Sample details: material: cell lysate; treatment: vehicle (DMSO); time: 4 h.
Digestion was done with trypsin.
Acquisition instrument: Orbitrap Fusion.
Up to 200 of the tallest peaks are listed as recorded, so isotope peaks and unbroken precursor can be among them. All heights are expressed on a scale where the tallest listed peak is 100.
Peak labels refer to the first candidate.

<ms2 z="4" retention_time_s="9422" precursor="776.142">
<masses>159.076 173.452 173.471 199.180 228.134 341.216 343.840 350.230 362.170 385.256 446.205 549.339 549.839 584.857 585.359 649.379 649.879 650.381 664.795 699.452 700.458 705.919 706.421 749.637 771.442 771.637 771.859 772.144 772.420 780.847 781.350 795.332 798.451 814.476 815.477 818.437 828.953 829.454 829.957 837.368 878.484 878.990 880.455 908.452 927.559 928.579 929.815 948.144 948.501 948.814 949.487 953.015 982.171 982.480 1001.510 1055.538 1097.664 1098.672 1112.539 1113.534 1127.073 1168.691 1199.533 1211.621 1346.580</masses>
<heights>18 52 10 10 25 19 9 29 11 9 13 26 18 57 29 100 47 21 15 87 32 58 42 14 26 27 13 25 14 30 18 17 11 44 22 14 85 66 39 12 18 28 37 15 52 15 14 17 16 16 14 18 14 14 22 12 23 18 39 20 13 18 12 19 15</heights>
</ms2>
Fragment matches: b2 (159.08), y6^2 (350.23), int FVD (362.17), b5-18 (446.21), y10^2 (549.34), y10^2 iso1 (549.84), y11^2 (584.86), y11^2 iso1 (585.36), y12^2 (649.38), y12^2 iso1 (649.88), y12^2 iso2 (650.38), b12-18^2 (664.80), y6 (699.45), y6 iso1 (700.46), y13^2 (705.92), y13^2 iso1 (706.42), y14^2 (771.44), prec-18^4 (771.64), b14^2 (780.85), b14^2 iso1 (781.35), b8-18 (795.33), y7 (814.48), y7 iso1 (815.48), y15^2 (828.95), y15^2 iso1 (829.45), y15^2 iso2 (829.96), b15-18^2 (837.37), y16^2 (878.48), y16^2 iso1 (878.99), y8 (927.56), y25^3 (948.14), y10 (1097.66), y10 iso1 (1098.67), y11 (1168.69), b11 (1199.53), b12 (1346.58)
Peptide matches:
  TGTGFDAYKEEFVDMIEAGILDPVKVTR 90%
Mods: none; Chemical formula: C139H217N33O45S; Explained intensity: 69%; Bond coverage: 13 of 27; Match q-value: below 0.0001; Organism: Enterocloster citroniae; Precursor neutral mass: 3100.539 Da; Order taken from the database: T1-G2, G4-E11, G19-I20, P23-R28